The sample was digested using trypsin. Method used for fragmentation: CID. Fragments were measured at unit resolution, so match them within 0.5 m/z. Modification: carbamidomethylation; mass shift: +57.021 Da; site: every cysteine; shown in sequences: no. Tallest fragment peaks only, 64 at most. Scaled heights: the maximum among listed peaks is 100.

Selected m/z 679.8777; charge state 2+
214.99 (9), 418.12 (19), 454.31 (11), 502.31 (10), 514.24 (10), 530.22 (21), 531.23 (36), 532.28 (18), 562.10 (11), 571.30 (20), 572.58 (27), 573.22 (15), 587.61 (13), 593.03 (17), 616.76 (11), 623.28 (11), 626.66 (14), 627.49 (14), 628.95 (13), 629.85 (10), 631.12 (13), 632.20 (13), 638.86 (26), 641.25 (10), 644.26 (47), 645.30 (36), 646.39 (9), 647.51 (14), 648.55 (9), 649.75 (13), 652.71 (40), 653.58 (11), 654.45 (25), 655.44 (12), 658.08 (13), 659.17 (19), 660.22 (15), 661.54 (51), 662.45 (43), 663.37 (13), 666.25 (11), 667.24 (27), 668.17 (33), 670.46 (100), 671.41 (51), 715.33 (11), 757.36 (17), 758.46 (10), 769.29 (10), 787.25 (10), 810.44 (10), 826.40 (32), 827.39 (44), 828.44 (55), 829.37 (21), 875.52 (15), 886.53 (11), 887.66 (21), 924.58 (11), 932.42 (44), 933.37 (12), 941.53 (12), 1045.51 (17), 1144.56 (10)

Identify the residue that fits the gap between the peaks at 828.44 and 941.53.
The spacing comes out at 113.09. That corresponds to leucine or isoleucine (L/I), residue mass 113.08.

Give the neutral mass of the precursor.
1357.741 Da, obtained as 2 × (m/z − 1.00728).

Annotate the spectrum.
m/z 418.12: y3
m/z 531.23: y4
m/z 875.52: y7
m/z 932.42: y8
m/z 1045.51: y9
m/z 1144.56: y10
m/z 214.99: b2
m/z 828.44: b8
m/z 941.53: b9
m/z 810.44: b8-H2O
m/z 514.24: y4-NH3 or y9-H2O++
m/z 644.26: b6 or y5
m/z 715.33: y6 or b7
m/z 670.46: parent-H2O++
m/z 829.37: b8 isotope
m/z 933.37: y8 isotope

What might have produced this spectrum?
* TIVLGCALLQDR 99%